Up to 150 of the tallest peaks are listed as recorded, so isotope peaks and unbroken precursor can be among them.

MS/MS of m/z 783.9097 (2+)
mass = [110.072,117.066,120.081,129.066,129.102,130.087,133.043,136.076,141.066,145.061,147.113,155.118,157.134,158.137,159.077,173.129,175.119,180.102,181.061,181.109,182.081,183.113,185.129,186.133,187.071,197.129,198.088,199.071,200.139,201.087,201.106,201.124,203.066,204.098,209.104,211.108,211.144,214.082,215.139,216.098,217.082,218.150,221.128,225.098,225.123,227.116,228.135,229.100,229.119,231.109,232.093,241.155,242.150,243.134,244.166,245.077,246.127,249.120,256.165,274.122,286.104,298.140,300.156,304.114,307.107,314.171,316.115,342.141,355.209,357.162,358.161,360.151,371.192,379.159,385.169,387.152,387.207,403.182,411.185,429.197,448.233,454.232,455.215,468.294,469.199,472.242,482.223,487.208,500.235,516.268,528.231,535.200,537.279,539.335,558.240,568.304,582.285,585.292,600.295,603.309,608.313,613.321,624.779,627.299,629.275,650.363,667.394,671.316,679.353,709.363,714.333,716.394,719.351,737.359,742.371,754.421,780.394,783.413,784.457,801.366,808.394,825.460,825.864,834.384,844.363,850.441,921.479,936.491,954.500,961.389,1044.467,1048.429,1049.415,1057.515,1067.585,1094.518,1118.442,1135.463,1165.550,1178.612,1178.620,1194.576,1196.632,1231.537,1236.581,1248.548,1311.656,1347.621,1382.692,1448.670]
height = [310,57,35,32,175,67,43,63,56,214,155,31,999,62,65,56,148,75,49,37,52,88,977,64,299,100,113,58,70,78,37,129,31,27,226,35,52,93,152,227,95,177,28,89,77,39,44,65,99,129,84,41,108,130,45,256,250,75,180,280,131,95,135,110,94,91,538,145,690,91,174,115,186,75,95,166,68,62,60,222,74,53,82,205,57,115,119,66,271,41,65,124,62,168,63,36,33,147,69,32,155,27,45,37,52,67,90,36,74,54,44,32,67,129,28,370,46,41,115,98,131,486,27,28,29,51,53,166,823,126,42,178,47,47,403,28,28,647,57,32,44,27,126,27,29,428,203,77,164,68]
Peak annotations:
  147.113 y(1) +K
  218.150 y(2) +A
  355.209 y(3) +H
  468.294 y(4) +L
  539.335 y(5) +A
  667.394 y(6) +Q
  754.421 y(7) +S
  825.460 y(8) +A
  954.500 y(9) +E
  1067.585 y(10) +I
  1196.632 y(11) +E
  1311.656 y(12) +D
  1382.692 y(13) +A
  185.129 b(2) +AL
  256.165 b(3) +A
  371.192 b(4) +D
  500.235 b(5) +E
  613.321 b(6) +I
  129.102 y(1)-H2O
  130.087 y(1)-NH3
  200.139 y(2)-H2O
  201.124 y(2)-NH3
  650.363 y(6)-NH3
  936.491 y(9)-H2O
  1178.620 y(11)-H2O
  482.223 b(5)-H2O
  157.134 a(2)
  472.242 a(5)
  141.066 internal AS-H2O
  159.077 internal AS
  181.109 internal HA-CO
  187.071 internal AD
  198.088 internal SQ-H2O
  201.087 internal EA
  209.104 internal HA
  215.139 internal EI-CO
  216.098 internal SQ
  217.082 internal DE-CO
  225.123 internal EI-H2O
  243.134 internal EI
  245.077 internal DE
  300.156 internal LAD
  314.171 internal IEA
  316.115 internal ADE
  358.161 internal DEI
  429.197 internal LADE
  110.072 imm(H)
  158.137 a(2) 13C
  186.133 b(2) 13C
Putative IDs: {"ALADEIEASQALHAK": "60%", "ALADELEASQALHAK": "40%"}
The I/L forms fit the peaks equally well.

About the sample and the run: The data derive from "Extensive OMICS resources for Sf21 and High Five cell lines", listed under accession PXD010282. Organisms in this study: Spodoptera frugiperda and Trichoplusia ni. Experimental condition: strain: Sf21; material: cells; extract: tryptic peptides, high pH reversed-phase prefractionated; method: MaxQuant Andromeda peak list, HCD FTMS. Digestion: trypsin. The peak lists were processed by MaxQuant, which moves fragments of known charge to their 1+ m/z.